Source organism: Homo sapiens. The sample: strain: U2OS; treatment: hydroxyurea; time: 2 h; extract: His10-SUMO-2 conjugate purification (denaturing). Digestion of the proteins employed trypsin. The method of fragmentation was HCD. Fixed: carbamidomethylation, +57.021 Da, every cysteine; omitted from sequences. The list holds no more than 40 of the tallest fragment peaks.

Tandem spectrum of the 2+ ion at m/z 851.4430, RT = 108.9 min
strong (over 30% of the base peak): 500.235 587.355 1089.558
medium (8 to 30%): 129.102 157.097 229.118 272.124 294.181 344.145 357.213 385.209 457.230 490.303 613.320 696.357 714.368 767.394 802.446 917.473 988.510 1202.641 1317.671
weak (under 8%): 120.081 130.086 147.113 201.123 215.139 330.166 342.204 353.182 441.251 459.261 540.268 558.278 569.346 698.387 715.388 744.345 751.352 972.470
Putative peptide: [+43.0058]-LDLDLTADSQPPVFK
Confidence: 99%
Alternatives: n/a
Mods: carbamylation on the N-terminus | Elemental formula: C76H120N18O26 | Mass error: +5.5 ppm | Protein: Transcription intermediary factor 1-beta (TRIM28, Q13263) | Location: 493-507 | Organism: Homo sapiens | Neutral mass: 1700.871 Da | Residues whose order the peaks leave open: S9-Q10, P12-V13
Labelled peaks: 587.355 [y5]; 500.235 [b4]; 1089.558 [y10]; 988.510 [y9]; 272.124 [b2]; 294.181 [y2]; 344.145 [int(DLD)]; 917.473 [y8]; 385.209 [b3]; 457.230 [int(DLDL)]; 157.097 [b1]; 696.357 [b6-H2O]; 129.102 [a1]; 613.320 [b5]; 1317.671 [y12]; 802.446 [y7]; 1202.641 [y11]; 714.368 [b6]; 229.118 [int(DL)]; 357.213 [a3]; 767.394 [b7-H2O]; 490.303 [y4]; 147.113 [y1]; 120.081 [imm. F]; 201.123 [int(DL-CO)]; 698.387 [y6-NH3]; 441.251 [int(PPVF)]; 330.166 [int(DLT)]; 215.139 [int(LT)]; 130.086 [y1-NH3]; 342.204 [int(LDL)]